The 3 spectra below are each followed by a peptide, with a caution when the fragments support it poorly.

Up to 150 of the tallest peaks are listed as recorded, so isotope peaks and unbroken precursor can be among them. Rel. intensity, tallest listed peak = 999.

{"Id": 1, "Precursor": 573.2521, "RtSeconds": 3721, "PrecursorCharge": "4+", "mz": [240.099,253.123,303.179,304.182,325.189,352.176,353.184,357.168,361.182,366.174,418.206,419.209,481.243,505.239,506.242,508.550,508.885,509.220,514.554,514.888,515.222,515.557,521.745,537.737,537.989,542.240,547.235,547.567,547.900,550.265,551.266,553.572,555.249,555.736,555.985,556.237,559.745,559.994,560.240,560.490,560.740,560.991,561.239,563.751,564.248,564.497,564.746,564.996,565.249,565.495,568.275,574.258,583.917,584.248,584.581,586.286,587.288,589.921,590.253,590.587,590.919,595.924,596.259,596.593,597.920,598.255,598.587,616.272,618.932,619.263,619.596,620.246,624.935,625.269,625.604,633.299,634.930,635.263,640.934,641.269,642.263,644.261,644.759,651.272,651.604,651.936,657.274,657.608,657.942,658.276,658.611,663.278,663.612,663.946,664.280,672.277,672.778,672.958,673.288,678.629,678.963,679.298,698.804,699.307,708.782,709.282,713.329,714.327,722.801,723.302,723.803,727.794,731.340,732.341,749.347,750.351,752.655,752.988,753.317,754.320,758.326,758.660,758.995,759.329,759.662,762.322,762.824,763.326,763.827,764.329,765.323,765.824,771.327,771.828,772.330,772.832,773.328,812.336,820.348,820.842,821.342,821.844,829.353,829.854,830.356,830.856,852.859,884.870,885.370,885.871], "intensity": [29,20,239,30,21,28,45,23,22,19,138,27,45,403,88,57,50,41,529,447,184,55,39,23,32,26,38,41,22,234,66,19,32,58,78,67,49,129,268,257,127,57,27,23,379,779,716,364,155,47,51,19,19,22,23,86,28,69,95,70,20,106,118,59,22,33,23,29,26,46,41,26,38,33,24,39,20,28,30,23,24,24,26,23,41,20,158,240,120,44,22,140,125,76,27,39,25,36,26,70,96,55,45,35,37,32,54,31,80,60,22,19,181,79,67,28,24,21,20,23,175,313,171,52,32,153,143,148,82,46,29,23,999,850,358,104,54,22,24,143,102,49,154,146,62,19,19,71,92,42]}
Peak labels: 303.179 = y(2)+ +QR, 418.206 = y(3)+ +D, 505.239 = y(4)+ +S, 253.123 = y(4)++, 633.299 = y(5)+ +Q, 672.277 = y(11)++, 722.801 = y(12)++ +T, 771.327 = y(13)++ +P, 852.859 = y(14)++ +Y, 509.220 = y(17)++++ +IES, 586.286 = b(5)+, 749.347 = b(6)+ +Y, 616.272 = y(5)-NH3+, 762.322 = y(13)-H2O++, 240.099 = b(2)-NH3+, 353.184 = b(3)-NH3+, 481.243 = b(4)-H2O+, 568.275 = b(5)-H2O+, 731.340 = b(6)-H2O+, 304.182 = y(2)+ M+1, 419.209 = y(3)+ M+1, 506.242 = y(4)+ M+1, 587.288 = b(5)+ M+1, 672.778 = y(11)++ M+1, 723.302 = y(12)++ M+1, 723.803 = y(12)++ M+2, 732.341 = b(6)-H2O+ M+1, 750.351 = b(6)+ M+1, 762.824 = y(13)-H2O++ M+1, 763.326 = y(13)-H2O++ M+2, 763.827 = y(13)-H2O++ M+3, 771.828 = y(13)++ M+1, 772.330 = y(13)++ M+2, 772.832 = y(13)++ M+3
Suggested sequence: QQIESYPTDSILEDQSDQR plus a calcium ion in place of two protons (+37.947 Da), site not determined
Estimated confidence: fairly confident, 90%
Observed mass: 2288.979 Da

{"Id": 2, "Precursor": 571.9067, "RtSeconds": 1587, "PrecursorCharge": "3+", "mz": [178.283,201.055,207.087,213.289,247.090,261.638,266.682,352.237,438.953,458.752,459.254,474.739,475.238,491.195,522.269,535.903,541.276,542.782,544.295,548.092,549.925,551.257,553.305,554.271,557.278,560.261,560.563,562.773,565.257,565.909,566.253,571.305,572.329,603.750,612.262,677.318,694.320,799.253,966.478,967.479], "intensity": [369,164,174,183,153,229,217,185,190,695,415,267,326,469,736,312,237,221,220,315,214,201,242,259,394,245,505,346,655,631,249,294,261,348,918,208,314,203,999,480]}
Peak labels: 522.269 = y(4)+, 261.638 = y(4)++, 694.320 = y(6)+ +GD, 612.262 = y(12)++, 491.195 = b(5)+, 603.750 = y(12)-NH3++, 565.909 = precursor-H2O+++
Suggested sequence: MSSGQGPNGGM(ox)GDPYSR
Estimated confidence: tentative, 60%
Observed mass: 1712.698 Da

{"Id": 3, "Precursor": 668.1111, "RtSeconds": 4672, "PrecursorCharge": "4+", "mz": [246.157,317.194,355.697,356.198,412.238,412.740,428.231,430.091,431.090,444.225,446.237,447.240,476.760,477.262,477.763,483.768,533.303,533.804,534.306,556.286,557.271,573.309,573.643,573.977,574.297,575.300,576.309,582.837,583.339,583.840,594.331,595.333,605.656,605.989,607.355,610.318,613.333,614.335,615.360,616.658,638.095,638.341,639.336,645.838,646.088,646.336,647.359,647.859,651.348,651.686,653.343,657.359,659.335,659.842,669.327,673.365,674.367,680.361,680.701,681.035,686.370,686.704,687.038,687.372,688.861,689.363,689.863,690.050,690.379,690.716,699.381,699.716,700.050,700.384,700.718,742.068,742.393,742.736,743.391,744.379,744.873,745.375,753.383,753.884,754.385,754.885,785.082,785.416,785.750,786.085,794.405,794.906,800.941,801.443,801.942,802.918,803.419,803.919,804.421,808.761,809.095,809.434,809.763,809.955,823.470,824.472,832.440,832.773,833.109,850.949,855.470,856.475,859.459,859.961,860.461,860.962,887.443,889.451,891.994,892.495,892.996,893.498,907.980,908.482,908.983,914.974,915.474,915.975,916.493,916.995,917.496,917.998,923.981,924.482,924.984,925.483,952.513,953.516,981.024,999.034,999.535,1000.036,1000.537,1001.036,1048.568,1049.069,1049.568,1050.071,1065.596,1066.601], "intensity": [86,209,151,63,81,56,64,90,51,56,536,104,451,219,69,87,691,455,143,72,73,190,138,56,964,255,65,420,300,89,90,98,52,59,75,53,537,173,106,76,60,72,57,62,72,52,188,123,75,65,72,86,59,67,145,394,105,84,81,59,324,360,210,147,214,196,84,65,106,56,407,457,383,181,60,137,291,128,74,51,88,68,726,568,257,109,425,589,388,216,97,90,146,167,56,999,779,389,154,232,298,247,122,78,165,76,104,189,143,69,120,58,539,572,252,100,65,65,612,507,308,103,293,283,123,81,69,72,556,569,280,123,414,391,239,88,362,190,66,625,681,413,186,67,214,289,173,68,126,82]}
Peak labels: no assignments
Suggested sequence: no peptide assigned
Observed mass: 2668.415 Da

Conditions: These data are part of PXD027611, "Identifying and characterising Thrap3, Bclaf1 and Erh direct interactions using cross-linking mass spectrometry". The specimen is from Mus musculus. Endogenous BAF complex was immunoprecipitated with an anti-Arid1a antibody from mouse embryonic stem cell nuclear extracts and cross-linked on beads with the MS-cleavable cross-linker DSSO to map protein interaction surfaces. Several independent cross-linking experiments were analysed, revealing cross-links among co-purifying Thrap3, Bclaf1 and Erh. Conditions of this sample: strain: mouse embryonic stem cells; material: nuclear extract; treatment: DSSO cross-linking; extract: anti-ARID1A immunoprecipitation, high-pH reversed-phase fractionated. Proteins were subjected to digestion with trypsin. Spectra were acquired by CID fragmentation; the instrument was Orbitrap Fusion Lumos.